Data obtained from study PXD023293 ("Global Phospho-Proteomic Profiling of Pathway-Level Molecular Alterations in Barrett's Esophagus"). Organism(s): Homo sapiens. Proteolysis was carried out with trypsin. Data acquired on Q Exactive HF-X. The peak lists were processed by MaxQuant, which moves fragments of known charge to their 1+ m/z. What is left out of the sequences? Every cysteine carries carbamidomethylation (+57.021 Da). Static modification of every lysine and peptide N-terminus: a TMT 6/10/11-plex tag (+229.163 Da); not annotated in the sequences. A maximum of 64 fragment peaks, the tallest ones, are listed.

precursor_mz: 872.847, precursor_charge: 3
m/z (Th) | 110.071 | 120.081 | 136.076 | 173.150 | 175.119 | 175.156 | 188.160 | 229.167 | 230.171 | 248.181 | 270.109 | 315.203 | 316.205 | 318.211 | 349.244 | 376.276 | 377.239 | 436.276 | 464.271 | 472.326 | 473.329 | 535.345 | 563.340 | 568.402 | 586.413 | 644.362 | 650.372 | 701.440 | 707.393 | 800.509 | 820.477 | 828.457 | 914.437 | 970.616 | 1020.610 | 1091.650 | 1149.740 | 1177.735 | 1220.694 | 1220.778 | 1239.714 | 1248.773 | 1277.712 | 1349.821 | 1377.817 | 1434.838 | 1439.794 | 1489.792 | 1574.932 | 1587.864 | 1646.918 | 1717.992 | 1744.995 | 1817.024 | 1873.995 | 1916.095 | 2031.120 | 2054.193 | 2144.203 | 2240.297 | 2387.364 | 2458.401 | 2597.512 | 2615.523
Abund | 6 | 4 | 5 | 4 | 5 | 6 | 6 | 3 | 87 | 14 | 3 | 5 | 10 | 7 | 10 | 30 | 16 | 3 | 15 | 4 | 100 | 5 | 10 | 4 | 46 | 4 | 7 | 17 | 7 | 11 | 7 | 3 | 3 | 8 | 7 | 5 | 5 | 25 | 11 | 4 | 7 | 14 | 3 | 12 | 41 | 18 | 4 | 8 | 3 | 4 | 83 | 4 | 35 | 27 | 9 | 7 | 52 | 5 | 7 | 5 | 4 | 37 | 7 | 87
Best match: FSVSGLKAEGPDVAVDLPK
P(correct): 0.99
Not ruled out: none
Modifications: only the fixed ones; Intensity explained: 70%; Bonds covered: 17 of 18; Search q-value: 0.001; Organism: Homo sapiens; Measured neutral mass: 2615.519 Da; Residues the ladder does not order: P11-D12
Labelled peaks:
120.081 imm(F)
230.171 cleaved tag
270.109 internal GPD
349.244 a1
376.276 y1
377.239 b1
436.276 y6²⁺
464.271 b2
473.329 y2
535.345 a3
563.340 b3
568.402 y3-H2O
586.413 y3
650.372 b4
701.440 y4
707.393 b5
800.509 y5
820.477 b6
970.616 y7
1149.740 a7
1177.735 b7
1220.778 a8
1239.714 y10
1248.773 b8
1349.821 a9
1377.817 b9
1434.838 b10
1439.794 y12
1646.918 b12
1817.024 b14
1916.095 b15
2031.120 b16
2054.193 y16
2144.203 b17
2240.297 y18